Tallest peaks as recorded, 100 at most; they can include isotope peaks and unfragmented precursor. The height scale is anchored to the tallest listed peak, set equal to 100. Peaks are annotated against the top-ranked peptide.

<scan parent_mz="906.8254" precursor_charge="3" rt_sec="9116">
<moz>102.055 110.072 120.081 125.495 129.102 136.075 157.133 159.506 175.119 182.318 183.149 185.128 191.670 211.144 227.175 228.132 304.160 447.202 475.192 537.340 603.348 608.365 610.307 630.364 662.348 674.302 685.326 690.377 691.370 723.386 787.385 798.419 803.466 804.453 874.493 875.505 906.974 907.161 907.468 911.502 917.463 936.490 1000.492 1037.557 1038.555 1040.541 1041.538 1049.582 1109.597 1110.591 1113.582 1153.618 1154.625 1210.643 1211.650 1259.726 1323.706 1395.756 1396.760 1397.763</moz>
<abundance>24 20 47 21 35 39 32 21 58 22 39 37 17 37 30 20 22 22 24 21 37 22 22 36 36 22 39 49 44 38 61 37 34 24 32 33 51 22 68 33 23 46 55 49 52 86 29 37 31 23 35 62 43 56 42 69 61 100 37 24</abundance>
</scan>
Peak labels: 175.119 = y1 | 674.302 = y5 | 787.385 = y6 | 1000.492 = y8 | 1113.582 = y9 | 1323.706 = y11 | 475.192 = b4 | 685.326 = b6 | 798.419 = b7 | 911.502 = b8 | 1040.541 = b9 | 1153.618 = b10 | 1395.756 = b12 | 610.307 = y5-CH4SO | 723.386 = y6-CH4SO | 1049.582 = y9-CH4SO | 1259.726 = y11-CH4SO | 537.340 = int(PLLNV) | 102.055 = immonium E | 110.072 = immonium H | 1041.538 = b9 iso1 | 1154.625 = b10 iso1 | 1396.760 = b12 iso1 | 1397.763 = b12 iso2
Possible peptides:
- [Gln->pyro-Glu]-QPEHPLILELLEPLLNVIQHSM[Oxidation]R (99%)
Modifications: cyclisation to pyroglutamate on the N-terminus and oxidation on M22
Molecular formula: C123H200N32O35S
Calculated mass: 2717.4575 Da
Precursor error: -1.1 ppm
Intensity explained: 45%
Backbone bonds with an ion: 12 of 22
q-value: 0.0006
Observed mass: 2717.454 Da
Order not shown by the fragments: Q1-H4, P5-L6, L11-E12, P13-L14, N16-V17, Q19-M22
Probable co-eluting peptide: AIVNTYMSLAAC[Carbamidomethyl]VITAYALSSLVER, charge 3, m/z 906.14; its peaks: 185.128 = b2 | 304.160 = y2 | 603.348 = y5 | 662.348 = b6 | 690.377 = y6 | 803.466 = y7 | 874.493 = y8 | 1037.557 = y9

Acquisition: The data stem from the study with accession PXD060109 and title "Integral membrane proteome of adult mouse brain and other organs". Sample source (organism): Mus musculus. Sample conditions: genotype: wild type; material: spleen; extract: integral membrane fraction (carbonate-extracted); time: adult. Digested with trypsin.